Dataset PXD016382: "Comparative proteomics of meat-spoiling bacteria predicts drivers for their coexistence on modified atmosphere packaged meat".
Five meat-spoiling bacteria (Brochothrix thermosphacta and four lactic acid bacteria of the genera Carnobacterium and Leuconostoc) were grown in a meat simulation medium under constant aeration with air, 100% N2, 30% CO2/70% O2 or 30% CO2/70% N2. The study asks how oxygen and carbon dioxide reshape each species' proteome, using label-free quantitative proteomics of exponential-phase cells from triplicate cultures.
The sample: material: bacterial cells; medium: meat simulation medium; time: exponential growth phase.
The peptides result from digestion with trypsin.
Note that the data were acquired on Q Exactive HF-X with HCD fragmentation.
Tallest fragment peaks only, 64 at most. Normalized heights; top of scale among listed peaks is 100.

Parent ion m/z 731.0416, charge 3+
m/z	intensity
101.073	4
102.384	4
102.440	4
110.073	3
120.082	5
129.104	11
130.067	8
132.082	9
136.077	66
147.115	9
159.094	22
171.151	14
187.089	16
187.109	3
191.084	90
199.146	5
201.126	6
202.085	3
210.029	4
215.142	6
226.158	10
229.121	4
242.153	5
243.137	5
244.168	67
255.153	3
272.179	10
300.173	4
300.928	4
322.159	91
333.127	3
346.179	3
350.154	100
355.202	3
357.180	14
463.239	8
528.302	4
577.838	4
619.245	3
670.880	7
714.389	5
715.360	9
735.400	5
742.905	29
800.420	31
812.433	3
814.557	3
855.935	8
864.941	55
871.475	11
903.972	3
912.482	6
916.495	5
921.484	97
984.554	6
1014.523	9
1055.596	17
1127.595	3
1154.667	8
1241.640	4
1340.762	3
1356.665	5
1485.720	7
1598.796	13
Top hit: YWLEDGSWVAIRPSGTEPK
Certainty: 99%
Elemental formula: C101H147N25O30
Precursor mass error: +13.0 ppm
Matched intensity: 73%
Observed mass: 2190.103 Da
Residues the ladder does not order: R12-T16
Ions assigned:
129.104  y1-H2O
136.077  Imm-Y
147.115  y1
159.094  Imm-W
187.109  y3^2
215.142  int(LE-CO)
226.158  y2-H2O
229.121  y4-NH3^2
243.137  int(LE)
244.168  y2
272.179  int(WL-CO)
300.173  int(WL)
322.159  a2
350.154  b2
355.202  y3-H2O
463.239  b3
528.302  y10^2
577.838  y11^2
670.880  y12^2
714.389  y13^2
742.905  y14^2
800.420  y15^2
855.935  y16-H2O^2
864.941  y16^2
871.475  y8
912.482  y17-H2O^2
921.484  y17^2
984.554  y9
1014.523  y18^2
1055.596  y10
1154.667  y11